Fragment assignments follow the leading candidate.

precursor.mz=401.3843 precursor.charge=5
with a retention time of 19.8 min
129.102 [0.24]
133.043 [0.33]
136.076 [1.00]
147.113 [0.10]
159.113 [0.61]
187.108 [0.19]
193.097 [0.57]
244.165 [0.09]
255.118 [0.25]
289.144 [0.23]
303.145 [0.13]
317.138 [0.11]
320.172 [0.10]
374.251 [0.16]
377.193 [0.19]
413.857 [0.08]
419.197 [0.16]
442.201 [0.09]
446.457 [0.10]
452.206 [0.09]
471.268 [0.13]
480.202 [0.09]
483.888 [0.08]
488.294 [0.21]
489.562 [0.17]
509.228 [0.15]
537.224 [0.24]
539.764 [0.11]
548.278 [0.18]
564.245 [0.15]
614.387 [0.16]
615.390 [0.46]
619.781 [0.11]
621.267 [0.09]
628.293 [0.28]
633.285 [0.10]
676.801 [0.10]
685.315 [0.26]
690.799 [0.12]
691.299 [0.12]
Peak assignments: 129.102: y1-18, 133.043: imm. C(cam), 136.076: imm. Y, 147.113: y1, 193.097: a2, 289.144: RC[Carbamidomethyl]-28 internal, 317.138: RC[Carbamidomethyl] internal, 320.172: YR internal, 374.251: y3, 377.193: b3, 419.197: y9^3, 471.268: y4-17, 480.202: YRC[Carbamidomethyl] internal, 488.294: y4, 489.562: y11^3, 509.228: a4, 537.224: b4, 539.764: y8-17^2, 548.278: y8^2, 619.781: y9-17^2, 628.293: y9^2, 676.801: y10-17^2, 685.315: y10^2
Peptide: GYRC[Carbamidomethyl]PNC[Carbamidomethyl]QRC[Carbamidomethyl]YNARK
Confidence in the match: very strong
Competing matches: nothing close
Molecular formula: C80H127N31O24S3
Calculated mass: 2001.8832 Da
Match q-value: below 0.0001
Protein match: Longitudinals lacking protein, isoforms F/I/K/T-like isoform X4 (LOC113498135, A0A7E5VZX1)
Observed mass: 2001.885 Da
Residues the ladder does not order: G1-R3, Q8-Y11, A13-R14

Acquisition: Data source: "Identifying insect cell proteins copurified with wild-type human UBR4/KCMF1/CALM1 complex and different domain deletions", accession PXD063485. Taxonomy: Trichoplusia ni. Sample conditions: strain: High Five cells; material: purified recombinant human UBR4/KCMF1/CALM1 complex with copurified insect proteins; extract: HisTrap affinity and size-exclusion purification. The enzyme used for digestion was trypsin. Tandem mass spectra were obtained on Orbitrap Exploris 480 by means of HCD fragmentation.